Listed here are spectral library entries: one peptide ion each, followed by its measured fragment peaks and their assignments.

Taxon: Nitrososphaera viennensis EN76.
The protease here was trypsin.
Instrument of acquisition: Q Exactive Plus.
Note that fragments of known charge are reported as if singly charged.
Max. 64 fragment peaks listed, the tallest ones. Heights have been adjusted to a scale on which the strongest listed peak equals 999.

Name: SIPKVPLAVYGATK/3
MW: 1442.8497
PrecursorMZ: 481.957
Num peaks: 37
105.07 20
115.09 32
128.11 38
129.10 245 y1-H2O
136.08 87 Y immonium
143.12 26
147.11 48 y1
173.13 999 a2
183.15 24
201.12 130 b2
226.16 254 int(PK)
230.15 13 y2-H2O
248.16 64 y2
256.17 100
282.18 23 int(PLA)
289.71 13
297.23 14
307.21 40
319.20 21 y3
325.22 347 int(PKV)
353.22 11
376.22 114 y4
381.25 20 int(VPLA)
422.28 25 int(PKVP)
507.33 20 b5-H2O
525.34 24 b5
535.36 33 int(PKVPL)
539.28 243 y5
606.40 123 int(PKVPLA)
622.38 10
638.35 97 y6
705.46 16
709.39 111 y7
806.51 22 b8
822.47 21 y8
919.52 417 y9
1018.59 84 y10
Assignment confidence: 0.99

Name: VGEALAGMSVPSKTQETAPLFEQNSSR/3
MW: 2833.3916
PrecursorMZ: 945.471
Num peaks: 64
201.09 40 int(EA)
211.14 31 int(PL)
216.13 13 int(SK)
256.17 28 int(ALA)
258.11 197 int(QE)
286.14 116 b3
297.16 13
312.15 16
313.19 144 int(PSK)
341.22 14
343.20 16
349.18 18 y3
354.20 13
357.18 130 b4
371.19 77 int(GEAL)
383.19 18
414.24 46 int(PSKT)
425.24 73
428.21 31
442.22 29
442.27 33 a5
463.23 37 y4
470.26 72 b5
496.27 37
513.30 51 a6
523.29 20 b6-H2O
541.29 85 b6
591.28 67 y5
598.32 24 b7
671.34 66 int(PSKTQE)
720.33 84 y6
729.37 40 b8
754.38 23
766.40 32
772.39 56
798.38 19 b9-H2O
816.39 13 b9
825.40 75
843.42 182
867.40 167 y7
897.45 38 b10-H2O
916.50 32
917.01 47
951.47 11 y17-H2O++
951.97 32 y17-NH3++
980.48 29 y8
1053.54 41 y19++
1060.50 16 y9-NH3
1077.53 999 y9
1119.05 18 y20++
1139.05 23 y21-NH3++
1149.58 40
1217.58 19
1249.62 153 y11
1378.66 106 y12
1506.72 64 y13
1607.76 151 y14
1757.87 30 b18
1822.88 12 y16
1919.95 409 y17
2019.02 40 y18
2294.12 409 y21
2365.14 237 y22
2477.23 42
Assignment confidence: 0.99

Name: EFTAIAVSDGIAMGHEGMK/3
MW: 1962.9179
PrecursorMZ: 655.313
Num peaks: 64
143.12 333 int(AV-CO)
145.10 89 int(TA-CO)
147.11 41 y1
157.13 162 int(AI-CO)
171.11 181 int(AV)
173.09 142 int(TA)
185.13 257 int(AI)
186.09 76
201.09 20
204.10 23
231.11 280
233.16 18
249.12 677 a2
256.17 134 int(AIA)
258.14 22 int(AVS)
259.11 210 b2-H2O
260.09 109 int(SDG)
277.12 152 b2
286.14 28 int(DGI)
286.18 132 int(TAI)
325.19 26
327.17 34
332.16 86
335.17 98 y3
342.14 373
343.20 21
345.18 85
357.21 102 int(TAIA)
360.16 546 b3-H2O
373.17 98 int(AVSD)
378.17 86 b3
385.19 170
397.17 25 int(AMGH)
403.20 56
413.18 292
430.69 35 y8++
431.19 389 b4-H2O
444.20 26
449.20 38 b4
464.22 86 y4
512.19 27
515.28 78
515.75 19 y10++
526.21 18
543.28 30
544.28 72 b5-H2O
596.30 25
601.27 81 y5
615.32 24 b6-H2O
658.30 374 y6
701.82 60 y14++
789.34 355 y7
860.37 999 y8
864.46 45
898.37 19
973.47 94 y9
977.54 19
1030.48 344 y10
1145.51 168 y11
1214.52 35 y12-H2O
1232.54 891 y12
1331.60 75
1331.61 81 y13
1402.64 78 y14
Assignment confidence: 0.99

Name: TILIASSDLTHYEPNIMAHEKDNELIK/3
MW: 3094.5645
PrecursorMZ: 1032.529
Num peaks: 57
212.10 29 int(PN)
215.14 999 b2
222.95 19
222.97 19
227.18 104 int(IL)
249.11 24
260.20 53 y2
268.17 40
272.52 17
328.22 921 b3
372.47 17
373.28 37 y3
399.26 22
423.30 31 b4-H2O
441.31 176 b4
494.33 39 b5-H2O
616.36 192 y5
641.29 25
650.53 18
712.33 43
731.39 76 y6
826.43 98 y14++
841.56 30
859.48 91 y7
891.44 20
961.17 20
961.49 23
972.99 35
988.53 51 y8
1004.43 39
1019.00 21
1041.01 45 y17++
1125.59 61 y9
1142.51 24
1148.59 39
1196.63 98 y10
1205.60 27 y20++
1230.59 27
1249.61 49
1255.10 91
1255.57 62
1315.70 24 b12
1327.66 69 y11
1329.66 29
1368.68 27
1419.18 25
1444.71 87 b13
1651.86 174 y14
1652.84 143
1781.92 52
1943.98 32 y16
2181.07 80
2584.24 386 y22
2655.27 721 y23
2768.34 199 y24
2881.44 329 y25
3095.56 170 p
Assignment confidence: 0.99